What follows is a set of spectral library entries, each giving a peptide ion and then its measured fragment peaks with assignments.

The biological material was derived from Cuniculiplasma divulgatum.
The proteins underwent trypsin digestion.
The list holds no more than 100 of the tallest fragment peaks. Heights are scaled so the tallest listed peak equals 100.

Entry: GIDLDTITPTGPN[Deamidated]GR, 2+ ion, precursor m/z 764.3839
[147.064:1.6]
[232.137:1.3] y2
[263.136:1.1]
[281.048:5.4]
[286.137:3.0] b3
[514.248:1.2] b5
[615.299:2.4] b6
[699.343:12.2] y7
[710.367:1.6] b7-H2O
[728.379:2.9] b7
[730.853:3.8]
[749.824:1.4]
[800.392:13.0] y8
[829.427:2.0] b8
[913.476:3.4] y9
[1013.540:1.3]
[1014.531:5.9] y10
[1062.478:1.7]
[1129.558:8.3] y11
[1357.663:1.2] y13
[1527.765:100.0] prec
ID confidence: high